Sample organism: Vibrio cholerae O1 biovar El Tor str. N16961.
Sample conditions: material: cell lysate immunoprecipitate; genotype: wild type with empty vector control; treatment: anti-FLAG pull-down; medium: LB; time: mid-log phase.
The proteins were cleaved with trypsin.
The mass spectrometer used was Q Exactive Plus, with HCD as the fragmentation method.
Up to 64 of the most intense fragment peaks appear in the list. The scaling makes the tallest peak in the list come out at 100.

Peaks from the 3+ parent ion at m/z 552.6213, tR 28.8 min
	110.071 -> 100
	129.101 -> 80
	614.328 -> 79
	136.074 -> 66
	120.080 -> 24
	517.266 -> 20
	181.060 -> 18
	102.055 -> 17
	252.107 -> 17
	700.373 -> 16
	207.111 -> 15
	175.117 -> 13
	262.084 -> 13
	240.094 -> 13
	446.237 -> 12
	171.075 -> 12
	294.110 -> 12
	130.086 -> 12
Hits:
1. KHYSIAIDNPAEAAR, probability 90%
PTMs: none; Elemental formula: C72H114N22O23; Precursor error: -0.4 ppm; Backbone bonds with an ion: 5 of 14; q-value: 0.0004; Source protein: Pyrimidine/purine nucleotide 5'-monophosphate nucleosidase (VC_0899, Q9KTK3); Protein's organism: Vibrio cholerae; Stretches of unproven order: K1-A6, I7-N9, E12-A14
Peaks accounted for: y1 175.117, y4 446.237, y5 517.266, y6 614.328, b6 700.373, imm(E) 102.055, imm(H) 110.071, imm(Y) 136.074